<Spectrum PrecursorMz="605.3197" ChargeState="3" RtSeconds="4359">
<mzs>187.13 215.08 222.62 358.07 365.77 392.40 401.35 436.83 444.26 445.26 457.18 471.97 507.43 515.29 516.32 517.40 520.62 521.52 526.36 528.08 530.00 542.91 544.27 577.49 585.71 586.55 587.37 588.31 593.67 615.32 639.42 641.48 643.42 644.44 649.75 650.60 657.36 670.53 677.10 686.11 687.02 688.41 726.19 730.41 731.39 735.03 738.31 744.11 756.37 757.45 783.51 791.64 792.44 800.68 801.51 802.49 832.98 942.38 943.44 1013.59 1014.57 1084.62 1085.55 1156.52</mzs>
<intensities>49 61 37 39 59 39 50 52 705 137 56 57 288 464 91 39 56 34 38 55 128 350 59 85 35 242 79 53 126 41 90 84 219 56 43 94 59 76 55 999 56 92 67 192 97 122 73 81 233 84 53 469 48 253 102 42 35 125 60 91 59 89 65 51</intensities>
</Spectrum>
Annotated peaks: y4 (444.26) | y4^2+ (222.62) | y5 +A (515.29) | y6 +Q (643.42) | y7 +S (730.41) | y7^2+ (365.77) | y8^2+ +A (401.35) | y9^2+ +A (436.83) | y10^2+ +W (530.00) | y14^2+ (744.11) | y15^2+ +L (800.68) | b2 +TL (215.08) | b4 +LE (457.18) | b6 +EA (657.36) | b7 +V (756.37) | b8 +W (942.38) | b8^2+ (471.97) | b9 +A (1013.59) | b9^2+ (507.43) | b10 +A (1084.62) | b10^2+ (542.91) | b11^2+ +S (586.55) | b12^2+ +Q (650.60) | b13^2+ +A (686.11) | y15-H2O^2+ (791.64) | b6-H2O (639.42) | b11-H2O^2+ (577.49) | b12-H2O^2+ (641.48) | a2 (187.13) | y4 iso1 (445.26) | y5 iso1 (516.32) | y6 iso1 (644.44) | y7 iso1 (731.39) | b7 iso1 (757.45) | b8 iso1 (943.44) | b9 iso1 (1014.57) | b10 iso1 (1085.55)
Putative peptide: TLLEEAVWAASQAPTAR
Chance of being right: 0.99
PTMs: none | Chemical formula: C80H128N22O26 | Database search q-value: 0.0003 | Measured neutral mass: 1812.937 Da | Order not shown by the fragments: T1-L2, E5-A6, P14-R17

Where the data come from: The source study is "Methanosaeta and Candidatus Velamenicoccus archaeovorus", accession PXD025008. Sample conditions: run type: fraction series; organism: Methanosaeta and Candidatus Velamenicoccus archaeovorus (enrichment culture); material: cells; medium: methanogenic medium with limonene as carbon source; fraction: gel slice 10. Digestion protease: trypsin. For these measurements the instrument was LTQ Orbitrap Velos and fragmentation was done by CID. Fragment tolerance: 0.5 m/z.